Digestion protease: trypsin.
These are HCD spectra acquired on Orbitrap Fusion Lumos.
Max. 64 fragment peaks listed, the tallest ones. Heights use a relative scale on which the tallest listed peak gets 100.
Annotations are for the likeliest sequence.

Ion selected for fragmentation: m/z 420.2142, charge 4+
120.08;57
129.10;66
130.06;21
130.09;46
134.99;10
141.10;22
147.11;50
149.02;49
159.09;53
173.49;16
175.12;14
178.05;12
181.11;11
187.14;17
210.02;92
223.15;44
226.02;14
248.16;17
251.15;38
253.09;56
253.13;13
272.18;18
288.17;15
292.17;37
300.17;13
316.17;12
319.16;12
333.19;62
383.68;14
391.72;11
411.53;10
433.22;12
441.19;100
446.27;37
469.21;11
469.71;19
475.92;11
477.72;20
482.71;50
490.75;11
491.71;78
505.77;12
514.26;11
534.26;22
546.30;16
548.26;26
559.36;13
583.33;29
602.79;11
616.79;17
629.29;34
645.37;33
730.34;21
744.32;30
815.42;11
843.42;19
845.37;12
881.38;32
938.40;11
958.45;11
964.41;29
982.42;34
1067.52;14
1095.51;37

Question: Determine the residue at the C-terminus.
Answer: Lysine, symbol K.

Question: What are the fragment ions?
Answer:
147.11 → y1 +K
333.19 → y2 +W
446.27 → y3 +I
583.33 → y4 +H
292.17 → y4++
475.92 → y11+++
514.26 → y12+++ +D
253.09 → b2 +HD
319.16 → b5++ +IRD
383.68 → b6++ +E
881.38 → b7 +D
441.19 → b7++
982.42 → b8 +T
491.71 → b8++
1095.51 → b9 +I
548.26 → b9++
616.79 → b10++ +H
411.53 → b10+++
129.10 → y1-H2O
130.09 → y1-NH3
316.17 → y2-NH3
253.13 → b4-NH3++
964.41 → b8-H2O
482.71 → b8-H2O++
223.15 → int IH-CO
251.15 → int IH
272.18 → int IW-CO
300.17 → int IW
159.09 → imm. W

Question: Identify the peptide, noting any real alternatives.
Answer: HDIRDEDTIHIWK, 99%

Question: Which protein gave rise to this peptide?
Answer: Plexin-B2 (Plxnb2, B2RXS4), residues 1672 to 1684; the same sequence is also encoded elsewhere (other genes: 1).

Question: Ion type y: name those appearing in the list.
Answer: y1, y2, y3, y4, y11 and y12.

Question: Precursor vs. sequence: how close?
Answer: The m/z should be 420.2140 in theory, so the error is +0.4 ppm.

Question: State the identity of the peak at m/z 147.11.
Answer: What appears at m/z 147.11 is y1, namely the last residue (K), charge 1+.